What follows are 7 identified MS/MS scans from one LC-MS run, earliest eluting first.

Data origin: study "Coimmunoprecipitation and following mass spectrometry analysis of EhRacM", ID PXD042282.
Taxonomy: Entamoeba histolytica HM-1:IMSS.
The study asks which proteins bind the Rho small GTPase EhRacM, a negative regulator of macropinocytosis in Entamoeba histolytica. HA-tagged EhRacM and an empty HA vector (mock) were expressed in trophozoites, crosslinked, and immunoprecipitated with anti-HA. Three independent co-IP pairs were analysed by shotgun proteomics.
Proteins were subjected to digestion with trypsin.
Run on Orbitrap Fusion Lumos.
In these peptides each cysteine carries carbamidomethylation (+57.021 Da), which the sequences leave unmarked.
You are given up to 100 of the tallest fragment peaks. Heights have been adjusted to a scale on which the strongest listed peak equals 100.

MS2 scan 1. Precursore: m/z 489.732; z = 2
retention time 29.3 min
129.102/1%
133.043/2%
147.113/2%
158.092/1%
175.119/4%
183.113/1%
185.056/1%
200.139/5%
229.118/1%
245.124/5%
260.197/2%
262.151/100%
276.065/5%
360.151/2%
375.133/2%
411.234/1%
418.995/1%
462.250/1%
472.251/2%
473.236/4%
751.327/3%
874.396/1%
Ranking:
#1 NICETVDK, fairly high
Precursor neutral mass: 977.449 Da
Peak annotations: 129.102 [y1-H2O], 133.043 [immonium C(cam)], 147.113 [y1], 200.139 [a2], 462.250 [y4], 751.327 [y6]

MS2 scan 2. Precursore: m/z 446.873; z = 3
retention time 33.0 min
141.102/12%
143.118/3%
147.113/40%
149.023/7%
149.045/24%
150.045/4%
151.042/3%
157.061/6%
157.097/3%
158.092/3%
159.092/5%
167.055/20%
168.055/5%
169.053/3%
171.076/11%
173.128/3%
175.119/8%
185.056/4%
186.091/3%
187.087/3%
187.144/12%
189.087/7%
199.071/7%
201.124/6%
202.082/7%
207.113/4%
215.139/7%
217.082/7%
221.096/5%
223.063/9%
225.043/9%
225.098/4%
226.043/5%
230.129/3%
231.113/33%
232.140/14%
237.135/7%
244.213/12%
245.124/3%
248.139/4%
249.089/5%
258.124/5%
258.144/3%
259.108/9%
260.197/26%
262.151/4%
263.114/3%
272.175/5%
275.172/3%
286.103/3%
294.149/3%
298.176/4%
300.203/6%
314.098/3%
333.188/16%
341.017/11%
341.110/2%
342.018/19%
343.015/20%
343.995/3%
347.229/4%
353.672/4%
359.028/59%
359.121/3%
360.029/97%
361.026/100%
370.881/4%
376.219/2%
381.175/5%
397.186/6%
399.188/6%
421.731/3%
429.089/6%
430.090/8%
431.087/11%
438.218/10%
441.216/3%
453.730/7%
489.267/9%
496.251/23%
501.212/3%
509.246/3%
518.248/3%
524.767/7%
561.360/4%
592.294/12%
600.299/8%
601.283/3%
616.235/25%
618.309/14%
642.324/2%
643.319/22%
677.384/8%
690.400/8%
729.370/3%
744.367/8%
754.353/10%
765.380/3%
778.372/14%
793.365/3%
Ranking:
#1 ESSELSHQFM[Oxidation]K, fairly high
Precursor neutral mass: 1337.597 Da
Peak annotations: 147.113 [y1], 189.087 [a2], 199.071 [b2-H2O], 217.082 [b2], 286.103 [b3-H2O], 294.149 [y2], 353.672 [y5 2+], 397.186 [y6 2+], 421.731 [y7-CH4SO 2+], 441.216 [y3], 453.730 [y7 2+], 509.246 [y8-H2O 2+], 518.248 [y8 2+], 729.370 [y6-CH4SO], 793.365 [y6]

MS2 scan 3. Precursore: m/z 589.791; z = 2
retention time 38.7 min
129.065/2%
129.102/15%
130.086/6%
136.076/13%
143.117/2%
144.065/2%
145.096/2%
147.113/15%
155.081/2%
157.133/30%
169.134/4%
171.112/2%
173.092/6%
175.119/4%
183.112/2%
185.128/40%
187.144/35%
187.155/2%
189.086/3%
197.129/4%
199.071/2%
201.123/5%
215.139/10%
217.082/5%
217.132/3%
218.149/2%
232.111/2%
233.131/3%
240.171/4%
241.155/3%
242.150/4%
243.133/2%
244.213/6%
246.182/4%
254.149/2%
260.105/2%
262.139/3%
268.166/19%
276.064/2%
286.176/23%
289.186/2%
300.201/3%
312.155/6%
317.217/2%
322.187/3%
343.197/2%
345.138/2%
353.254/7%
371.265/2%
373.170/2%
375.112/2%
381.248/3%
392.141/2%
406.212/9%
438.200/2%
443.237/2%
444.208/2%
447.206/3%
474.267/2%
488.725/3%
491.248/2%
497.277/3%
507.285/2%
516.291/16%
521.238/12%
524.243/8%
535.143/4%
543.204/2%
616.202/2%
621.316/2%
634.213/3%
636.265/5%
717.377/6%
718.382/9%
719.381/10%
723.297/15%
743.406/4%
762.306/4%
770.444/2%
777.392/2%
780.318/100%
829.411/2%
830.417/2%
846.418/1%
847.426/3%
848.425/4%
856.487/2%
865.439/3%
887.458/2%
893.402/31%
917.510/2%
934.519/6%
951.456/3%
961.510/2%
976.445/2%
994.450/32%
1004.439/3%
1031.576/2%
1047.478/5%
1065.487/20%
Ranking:
#1 IATLGSDDCVK, high
Precursor neutral mass: 1177.567 Da
Peak annotations: 129.102 [y1-H2O], 130.086 [y1-NH3], 143.117 [internal-LG-CO], 145.096 [internal-AT-CO], 147.113 [y1], 155.081 [internal-AT-H2O], 157.133 [a2], 171.112 [internal-LG], 173.092 [internal-AT], 185.128 [b2], 187.144 [internal-TL-CO], 197.129 [internal-TL-H2O], 215.139 [internal-TL], 232.111 [internal-CV-CO], 246.182 [y2], 260.105 [internal-CV], 268.166 [b3-H2O], 276.064 [internal-DC], 286.176 [b3], 343.197 [internal-ATLG], 373.170 [internal-LGSD], 375.112 [internal-GSDD], 381.248 [b4-H2O], 406.212 [y3], 438.200 [y8-H2O 2+], 447.206 [y8 2+], 488.725 [y9-H2O 2+], 521.238 [y4], 524.243 [y10-H2O 2+], 636.265 [y5], 723.297 [y6], 762.306 [y7-H2O], 780.318 [y7], 893.402 [y8], 976.445 [y9-H2O], 994.450 [y9], 1047.478 [y10-H2O], 1065.487 [y10]

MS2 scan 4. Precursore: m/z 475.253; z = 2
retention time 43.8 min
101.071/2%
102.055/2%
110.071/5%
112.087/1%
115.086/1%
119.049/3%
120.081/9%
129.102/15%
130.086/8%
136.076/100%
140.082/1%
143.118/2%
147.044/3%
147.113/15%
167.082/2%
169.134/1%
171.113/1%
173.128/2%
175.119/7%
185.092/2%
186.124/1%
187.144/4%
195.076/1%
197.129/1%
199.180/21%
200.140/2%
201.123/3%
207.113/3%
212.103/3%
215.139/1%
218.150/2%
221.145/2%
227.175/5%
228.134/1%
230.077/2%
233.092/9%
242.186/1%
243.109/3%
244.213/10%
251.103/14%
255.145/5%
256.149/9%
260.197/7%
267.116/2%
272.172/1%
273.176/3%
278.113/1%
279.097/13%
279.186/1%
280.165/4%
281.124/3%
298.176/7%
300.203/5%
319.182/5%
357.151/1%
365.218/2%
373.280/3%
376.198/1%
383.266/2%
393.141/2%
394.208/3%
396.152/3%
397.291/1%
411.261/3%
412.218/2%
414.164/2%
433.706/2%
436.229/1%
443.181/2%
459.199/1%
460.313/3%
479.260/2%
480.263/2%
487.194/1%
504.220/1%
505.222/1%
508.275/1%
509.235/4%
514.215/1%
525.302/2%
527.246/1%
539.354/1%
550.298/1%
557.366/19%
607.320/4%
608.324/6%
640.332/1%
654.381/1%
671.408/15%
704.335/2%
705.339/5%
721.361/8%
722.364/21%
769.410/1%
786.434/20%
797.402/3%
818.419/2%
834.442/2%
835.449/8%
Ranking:
#1 YDNPSLLK, high
Precursor neutral mass: 948.491 Da
Peak annotations: 129.102 [y1-H2O], 130.086 [y1-NH3], 136.076 [immonium Y], 147.113 [y1], 167.082 [internal-PS-H2O], 173.128 [internal-SL-CO], 185.092 [internal-PS], 199.180 [internal-LL-CO], 201.123 [internal-SL], 212.103 [internal-NP], 227.175 [internal-LL], 230.077 [internal-DN], 242.186 [y2-H2O], 251.103 [a2], 260.197 [y2], 279.097 [b2], 279.186 [y5 2+], 280.165 [internal-PSL-H2O], 298.176 [internal-PSL], 373.280 [y3], 393.141 [b3], 411.261 [internal-PSLL], 412.218 [internal-NPSL], 414.164 [internal-DNPS], 460.313 [y4], 539.354 [y5-H2O], 557.366 [y5], 654.381 [y6-NH3], 671.408 [y6], 769.410 [y7-NH3], 786.434 [y7]

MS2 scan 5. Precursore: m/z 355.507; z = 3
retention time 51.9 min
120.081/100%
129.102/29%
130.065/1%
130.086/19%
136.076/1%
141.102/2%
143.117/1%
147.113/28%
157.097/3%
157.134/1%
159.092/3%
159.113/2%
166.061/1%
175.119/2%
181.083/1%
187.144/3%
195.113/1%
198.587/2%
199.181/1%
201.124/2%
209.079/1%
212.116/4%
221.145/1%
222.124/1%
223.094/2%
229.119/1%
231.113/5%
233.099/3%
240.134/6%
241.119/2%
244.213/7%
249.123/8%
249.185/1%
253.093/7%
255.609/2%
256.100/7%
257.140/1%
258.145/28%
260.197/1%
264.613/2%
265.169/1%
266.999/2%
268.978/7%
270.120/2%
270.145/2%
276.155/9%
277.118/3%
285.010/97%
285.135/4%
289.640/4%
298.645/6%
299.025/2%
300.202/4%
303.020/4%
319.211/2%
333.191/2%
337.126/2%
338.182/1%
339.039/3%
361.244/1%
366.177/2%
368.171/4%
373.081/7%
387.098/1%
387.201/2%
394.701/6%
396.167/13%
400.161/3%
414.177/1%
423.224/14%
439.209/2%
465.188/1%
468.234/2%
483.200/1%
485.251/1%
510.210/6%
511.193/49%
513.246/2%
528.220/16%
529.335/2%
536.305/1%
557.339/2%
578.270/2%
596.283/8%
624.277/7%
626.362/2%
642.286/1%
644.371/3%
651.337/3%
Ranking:
#1 EFHDIFEK, high
Precursor neutral mass: 1063.499 Da
Peak annotations: 120.081 [immonium F], 129.102 [y1-H2O], 130.086 [y1-NH3], 147.113 [y1], 198.587 [b3-H2O 2+], 201.124 [internal-DI-CO], 212.116 [y3 2+], 229.119 [internal-DI], 249.123 [a2], 253.093 [internal-HD], 256.100 [b4-H2O 2+], 257.140 [internal-FH-CO], 258.145 [y2-H2O], 276.155 [y2], 277.118 [b2], 285.135 [internal-FH], 366.177 [internal-HDI], 394.701 [y6 2+], 396.167 [b3-H2O], 400.161 [internal-FHD], 414.177 [b3], 423.224 [y3], 468.234 [y7 2+], 511.193 [b4-H2O], 513.246 [internal-FHDI], 536.305 [y4], 624.277 [b5-H2O], 642.286 [b5], 651.337 [y5]

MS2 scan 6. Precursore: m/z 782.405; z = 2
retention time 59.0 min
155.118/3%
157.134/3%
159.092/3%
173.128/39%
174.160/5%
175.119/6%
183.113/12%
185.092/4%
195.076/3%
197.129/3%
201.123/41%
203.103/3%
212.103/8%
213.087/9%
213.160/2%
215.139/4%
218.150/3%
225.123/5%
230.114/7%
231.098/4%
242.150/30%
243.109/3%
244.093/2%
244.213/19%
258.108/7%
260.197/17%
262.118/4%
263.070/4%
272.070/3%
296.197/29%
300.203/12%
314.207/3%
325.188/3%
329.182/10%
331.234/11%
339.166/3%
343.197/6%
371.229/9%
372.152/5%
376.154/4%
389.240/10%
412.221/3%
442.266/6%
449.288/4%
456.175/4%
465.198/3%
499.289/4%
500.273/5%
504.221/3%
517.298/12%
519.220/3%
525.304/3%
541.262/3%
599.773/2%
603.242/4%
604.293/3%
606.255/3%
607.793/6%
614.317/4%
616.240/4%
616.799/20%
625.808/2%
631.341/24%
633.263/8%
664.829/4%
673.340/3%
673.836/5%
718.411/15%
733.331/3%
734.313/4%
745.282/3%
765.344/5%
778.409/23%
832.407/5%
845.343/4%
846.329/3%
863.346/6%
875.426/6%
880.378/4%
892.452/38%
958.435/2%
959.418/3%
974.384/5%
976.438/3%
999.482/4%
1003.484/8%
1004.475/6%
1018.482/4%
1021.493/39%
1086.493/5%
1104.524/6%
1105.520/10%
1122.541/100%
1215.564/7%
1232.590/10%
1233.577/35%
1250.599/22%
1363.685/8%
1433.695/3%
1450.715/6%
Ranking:
#1 LSLQTENFNQEIK, high
Precursor neutral mass: 1562.795 Da
Peak annotations: 173.128 [a2], 183.113 [b2-H2O], 201.123 [b2], 203.103 [internal-TE-CO], 212.103 [internal-QT-H2O], 213.087 [internal-TE-H2O], 230.114 [internal-QT], 231.098 [internal-TE], 242.150 [internal-LQ], 243.109 [internal-NQ], 244.093 [internal-EN], 258.108 [internal-QE], 260.197 [y2], 262.118 [internal-NF], 296.197 [b3-H2O], 314.207 [b3], 325.188 [internal-LQT-H2O], 329.182 [internal-SLQ], 343.197 [internal-LQT], 371.229 [y3-H2O], 372.152 [internal-NQE], 389.240 [y3], 442.266 [b4], 499.289 [y4-H2O], 500.273 [y4-NH3], 504.221 [internal-NFNQ], 517.298 [y4], 519.220 [internal-FNQE], 525.304 [b5-H2O], 614.317 [y5-NH3], 616.799 [y10-H2O 2+], 625.808 [y10 2+], 631.341 [y5], 673.340 [y11-H2O 2+], 673.836 [y11-NH3 2+], 778.409 [y6], 875.426 [y7-NH3], 892.452 [y7], 1003.484 [y8-H2O], 1004.475 [y8-NH3], 1021.493 [y8], 1104.524 [y9-H2O], 1105.520 [y9-NH3], 1122.541 [y9], 1232.590 [y10-H2O], 1233.577 [y10-NH3], 1250.599 [y10], 1363.685 [y11], 1433.695 [y12-NH3], 1450.715 [y12]

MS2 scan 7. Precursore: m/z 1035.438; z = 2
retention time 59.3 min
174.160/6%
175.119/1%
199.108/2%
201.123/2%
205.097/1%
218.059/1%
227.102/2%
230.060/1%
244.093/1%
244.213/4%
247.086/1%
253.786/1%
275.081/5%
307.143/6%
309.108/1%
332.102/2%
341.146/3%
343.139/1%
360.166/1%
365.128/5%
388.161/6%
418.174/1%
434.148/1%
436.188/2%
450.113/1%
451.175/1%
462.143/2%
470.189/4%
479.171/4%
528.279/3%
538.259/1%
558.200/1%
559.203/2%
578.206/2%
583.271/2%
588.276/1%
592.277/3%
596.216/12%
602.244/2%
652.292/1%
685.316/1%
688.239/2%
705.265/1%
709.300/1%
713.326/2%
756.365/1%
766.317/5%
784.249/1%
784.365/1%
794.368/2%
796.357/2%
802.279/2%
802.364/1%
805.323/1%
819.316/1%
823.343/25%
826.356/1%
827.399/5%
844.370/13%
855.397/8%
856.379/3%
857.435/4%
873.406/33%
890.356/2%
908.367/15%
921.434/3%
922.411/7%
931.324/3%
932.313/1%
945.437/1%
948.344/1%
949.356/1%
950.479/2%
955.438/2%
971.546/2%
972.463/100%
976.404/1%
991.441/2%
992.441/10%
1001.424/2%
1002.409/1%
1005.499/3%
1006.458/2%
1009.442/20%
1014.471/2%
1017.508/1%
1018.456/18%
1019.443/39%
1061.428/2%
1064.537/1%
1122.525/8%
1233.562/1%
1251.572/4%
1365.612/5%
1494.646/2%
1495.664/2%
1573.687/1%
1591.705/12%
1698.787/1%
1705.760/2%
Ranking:
#1 FGCNPENEISVGGICECK, high
Precursor neutral mass: 2068.861 Da
Peak annotations: 205.097 [b2], 307.143 [y2], 332.102 [internal-GCN], 341.146 [internal-NPE], 365.128 [b3], 418.174 [y3-H2O], 436.188 [y3], 450.113 [internal-CEC], 451.175 [a4], 462.143 [b4-NH3], 470.189 [internal-PENE], 479.171 [b4], 578.206 [y4-H2O], 583.271 [internal-PENEI], 596.216 [y4], 688.239 [b6-NH3], 705.265 [b6], 709.300 [y5], 766.317 [y6], 796.357 [y14 2+], 802.279 [b7-NH3], 819.316 [b7], 823.343 [y7], 844.370 [y15-H2O 2+], 922.411 [y8], 931.324 [b8-NH3], 948.344 [b8], 991.441 [y9-H2O], 1009.442 [y9], 1061.428 [b9], 1122.525 [y10], 1233.562 [y11-H2O], 1251.572 [y11], 1365.612 [y12], 1494.646 [y13], 1573.687 [y14-H2O], 1591.705 [y14], 1705.760 [y15]